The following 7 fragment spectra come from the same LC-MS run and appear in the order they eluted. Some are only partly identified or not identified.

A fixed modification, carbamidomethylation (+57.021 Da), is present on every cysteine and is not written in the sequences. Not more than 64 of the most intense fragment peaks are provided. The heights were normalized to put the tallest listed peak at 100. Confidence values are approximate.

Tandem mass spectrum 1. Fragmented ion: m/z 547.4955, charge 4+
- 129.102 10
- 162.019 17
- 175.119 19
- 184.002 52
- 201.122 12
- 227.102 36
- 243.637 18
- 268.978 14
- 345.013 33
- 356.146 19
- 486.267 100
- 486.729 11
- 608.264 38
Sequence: GKDKDGDGEGAGGAPEEMPVDR [60%]; or another sequence or form [40%]
Peak annotations: y1+ = 175.12, int(PE) = 227.10, y4++ = 243.64, int(PEE) = 356.15, y4+ = 486.27, y8++ = 486.73, b14++ = 608.26

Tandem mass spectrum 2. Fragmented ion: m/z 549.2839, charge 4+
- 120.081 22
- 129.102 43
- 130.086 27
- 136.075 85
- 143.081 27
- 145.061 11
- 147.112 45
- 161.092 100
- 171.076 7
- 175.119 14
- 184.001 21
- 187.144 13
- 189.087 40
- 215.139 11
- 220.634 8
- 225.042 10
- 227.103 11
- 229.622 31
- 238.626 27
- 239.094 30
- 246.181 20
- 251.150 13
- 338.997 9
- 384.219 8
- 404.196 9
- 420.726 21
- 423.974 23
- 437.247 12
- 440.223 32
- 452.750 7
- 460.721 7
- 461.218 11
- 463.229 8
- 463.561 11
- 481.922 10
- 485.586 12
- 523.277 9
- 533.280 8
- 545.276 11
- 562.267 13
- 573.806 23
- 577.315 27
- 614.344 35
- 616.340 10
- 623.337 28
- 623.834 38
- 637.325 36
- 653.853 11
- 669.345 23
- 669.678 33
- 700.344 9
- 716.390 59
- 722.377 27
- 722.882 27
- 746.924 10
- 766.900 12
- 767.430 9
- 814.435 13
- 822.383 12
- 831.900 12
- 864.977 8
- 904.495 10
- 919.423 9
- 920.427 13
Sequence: TSGGYTALHLAAM[Oxidation]HGHVEVVK [90%]
Chemical formula: C96H152N28O29S | Cleavages seen: 9 of 20 | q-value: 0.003 | Order not fixed by the main ion series: T1-S2, G3-Y5, A7-L8, L10-M13, G15-V19
Peak annotations: y1-H2O+ = 129.10, y1-NH3+ = 130.09, Imm-Y = 136.08, y1+ = 147.11, a2+ = 161.09, b2-H2O+ = 171.08, b2+ = 189.09, y2+ = 246.18, y7++ = 384.22, y8++ = 452.75, y13+++ = 481.92, precursor-CH4SO++++ = 533.28, y12++ = 653.85, y19+++ = 669.35, y19+++ 13C = 669.68, y13++ = 722.38, y13++ 13C = 722.88, y7+ = 767.43, y15++ = 814.44, y16++ = 864.98, y8+ = 904.50

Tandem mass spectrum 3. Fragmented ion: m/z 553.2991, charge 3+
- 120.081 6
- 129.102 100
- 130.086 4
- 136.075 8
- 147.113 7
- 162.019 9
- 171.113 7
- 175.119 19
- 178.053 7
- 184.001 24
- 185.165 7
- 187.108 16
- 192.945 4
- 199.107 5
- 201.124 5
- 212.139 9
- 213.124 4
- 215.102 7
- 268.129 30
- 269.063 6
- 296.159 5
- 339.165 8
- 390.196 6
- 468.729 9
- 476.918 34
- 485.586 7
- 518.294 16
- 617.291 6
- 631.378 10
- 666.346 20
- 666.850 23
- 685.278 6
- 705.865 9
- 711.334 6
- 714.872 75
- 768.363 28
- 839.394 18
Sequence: KTPPTMEEILKNEK [90%]
Chemical formula: C72H124N18O24S | Cleavages seen: 6 of 13 | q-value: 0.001 | Order not fixed by the main ion series: K1-T2, P4-I9, N12-E13
Peak annotations: y1-H2O+ = 129.10, y1-NH3+ = 130.09, y1+ = 147.11, b2-H2O+ = 212.14, b2-NH3+ = 213.12, int(TPP) = 296.16, y3+ = 390.20, y12+++ = 476.92, y4+ = 518.29, y5+ = 631.38, y11++ = 666.35, y11++ 13C = 666.85, y12-H2O++ = 705.87, y12++ = 714.87, b7-NH3+ = 768.36

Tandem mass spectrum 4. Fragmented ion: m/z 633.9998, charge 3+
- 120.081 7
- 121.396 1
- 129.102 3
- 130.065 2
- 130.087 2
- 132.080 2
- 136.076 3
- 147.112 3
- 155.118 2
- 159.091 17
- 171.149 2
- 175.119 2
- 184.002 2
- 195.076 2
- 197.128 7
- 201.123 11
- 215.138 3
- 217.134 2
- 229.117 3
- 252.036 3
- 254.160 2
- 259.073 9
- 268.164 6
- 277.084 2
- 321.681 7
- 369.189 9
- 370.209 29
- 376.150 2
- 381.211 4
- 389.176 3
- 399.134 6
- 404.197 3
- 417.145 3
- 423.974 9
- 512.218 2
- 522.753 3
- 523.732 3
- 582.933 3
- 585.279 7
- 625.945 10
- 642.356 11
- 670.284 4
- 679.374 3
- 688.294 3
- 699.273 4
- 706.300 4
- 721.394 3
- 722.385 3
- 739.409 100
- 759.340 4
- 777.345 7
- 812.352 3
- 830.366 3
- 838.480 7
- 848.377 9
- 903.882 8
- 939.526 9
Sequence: EM[Oxidation]ASLSAAAITVPPSVPSR [99%]
Chemical formula: C81H138N22O28S | Cleavages seen: 9 of 18 | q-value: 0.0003 | Order not fixed by the main ion series: E1-M2, A3-A7, P14-S18
Peak annotations: y1+ = 175.12, int(VP) = 197.13, int(SL) = 201.12, int(IT) = 215.14, b2-H2O+ = 259.07, b2+ = 277.08, y6++ = 321.68, y7++ = 370.21, int(VPPS) = 381.21, b4-H2O+ = 417.15, y6+ = 642.36, b7-H2O+ = 688.29, b7+ = 706.30, y7-H2O+ = 721.39, y7-NH3+ = 722.39, y7+ = 739.41, b8-H2O+ = 759.34, b8+ = 777.35, b9-H2O+ = 830.37, y8+ = 838.48, b9+ = 848.38, y9+ = 939.53

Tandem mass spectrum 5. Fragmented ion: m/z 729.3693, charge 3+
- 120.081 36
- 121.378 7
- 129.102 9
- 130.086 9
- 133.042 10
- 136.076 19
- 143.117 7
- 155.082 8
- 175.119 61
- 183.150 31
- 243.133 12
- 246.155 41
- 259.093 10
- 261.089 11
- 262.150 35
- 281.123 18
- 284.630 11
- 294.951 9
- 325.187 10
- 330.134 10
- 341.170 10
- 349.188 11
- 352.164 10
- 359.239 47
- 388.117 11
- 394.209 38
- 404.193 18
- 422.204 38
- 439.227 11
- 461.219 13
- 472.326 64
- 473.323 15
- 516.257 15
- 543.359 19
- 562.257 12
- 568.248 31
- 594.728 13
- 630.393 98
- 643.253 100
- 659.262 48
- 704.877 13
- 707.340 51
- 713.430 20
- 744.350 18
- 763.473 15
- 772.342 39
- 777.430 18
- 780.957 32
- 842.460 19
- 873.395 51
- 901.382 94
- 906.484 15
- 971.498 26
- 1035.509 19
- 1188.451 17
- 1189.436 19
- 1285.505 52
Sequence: GNGPLPLGGSGLMEEM[Oxidation]SALLAR [90%]
Chemical formula: C92H156N26O31S2 | Cleavages seen: 10 of 21 | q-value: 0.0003 | Order not fixed by the main ion series: G1-L5, P6-M13
Peak annotations: y1+ = 175.12, y2+ = 246.16, int(PLGG) = 325.19, y3+ = 359.24, b5-NH3+ = 422.20, b5+ = 439.23, y4+ = 472.33, y5+ = 543.36, y6+ = 630.39, y7-CH4SO+ = 713.43, y7+ = 777.43, y8+ = 906.48, y9+ = 1035.51

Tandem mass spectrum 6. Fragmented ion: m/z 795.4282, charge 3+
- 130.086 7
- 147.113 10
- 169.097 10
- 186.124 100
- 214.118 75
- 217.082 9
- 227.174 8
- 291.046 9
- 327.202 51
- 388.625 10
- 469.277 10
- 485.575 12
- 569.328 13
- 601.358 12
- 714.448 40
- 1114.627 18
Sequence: NVILEVNEDMLSEALIQNLVK [90%]
Chemical formula: C104H178N26O35S | Cleavages seen: 5 of 20 | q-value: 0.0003 | Order not fixed by the main ion series: N1-V2, L4-E5, V6-L15, I16-V20
Peak annotations: y1-NH3+ = 130.09, y1+ = 147.11, a2+ = 186.12, b2+ = 214.12, int(SE) = 217.08, int(IL) = 227.17, b3+ = 327.20, int(LIQN) = 469.28, b5+ = 569.33, y6+ = 714.45

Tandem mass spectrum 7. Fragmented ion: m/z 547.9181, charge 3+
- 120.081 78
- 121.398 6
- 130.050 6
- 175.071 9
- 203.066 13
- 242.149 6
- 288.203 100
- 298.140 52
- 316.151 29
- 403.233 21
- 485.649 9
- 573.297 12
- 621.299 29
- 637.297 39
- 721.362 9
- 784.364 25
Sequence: DSLLQDGEFSM[Oxidation]DLR [90%]
Chemical formula: C68H108N18O27S | Cleavages seen: 6 of 13 | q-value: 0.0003 | Order not fixed by the main ion series: D1-S2, L4-E8, S10-M11, L13-R14
Peak annotations: Imm-F = 120.08, a2+ = 175.07, b2+ = 203.07, int(LQ) = 242.15, y2+ = 288.20, b3-H2O+ = 298.14, b3+ = 316.15, y3+ = 403.23, y5-CH4SO+ = 573.30, y5+ = 637.30, y6+ = 784.36

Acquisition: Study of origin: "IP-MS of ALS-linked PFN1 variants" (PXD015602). Organism(s): Homo sapiens. Immunoprecipitation-mass spectrometry screen comparing protein interactors of wild-type profilin-1 (PFN1) with ALS-associated PFN1 variants (C71G, M114T, G118V) in human cells. Each variant and wild type, together with a tag-only control, was run in three independent experiments. Enzymatic digestion was performed using trypsin. These are HCD spectra acquired on Q Exactive.